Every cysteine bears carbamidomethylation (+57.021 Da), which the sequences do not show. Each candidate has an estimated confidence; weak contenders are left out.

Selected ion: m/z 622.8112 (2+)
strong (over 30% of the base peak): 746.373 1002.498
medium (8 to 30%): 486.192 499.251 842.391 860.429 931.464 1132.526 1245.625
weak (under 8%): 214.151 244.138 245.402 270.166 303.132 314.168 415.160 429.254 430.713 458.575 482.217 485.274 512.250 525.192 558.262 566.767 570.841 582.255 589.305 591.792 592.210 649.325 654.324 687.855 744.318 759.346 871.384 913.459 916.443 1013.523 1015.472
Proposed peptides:
1. LEAANPGYNAPK	very strong, 99%
Modifications: none
Chemical formula: C55H85N15O18
Calculated mass: 1243.6197 Da
Mass error: -9.5 ppm
Explained intensity: 59%
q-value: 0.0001
Source protein: Large ribosomal subunit protein mL54 (PDIGIT_LOCUS1788, A0A9W4U5J2)
Protein positions: 190-201
Order not fixed by the main ion series: L1-E2, G7-Y8, N9-K12
Fragment matches:
b3: 314.168
y4: 429.254
y8(2+): 430.713
b5-17: 482.217
b5: 499.251
y6: 649.325
y7: 746.373
y8: 860.429
y9: 931.464
y10: 1002.498

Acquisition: Sample: Periconia digitata. Sample conditions: strain: Y3 (CNCM I-4278); material: mycelium. Proteolytic enzyme: trypsin. Data acquired on timsTOF Pro.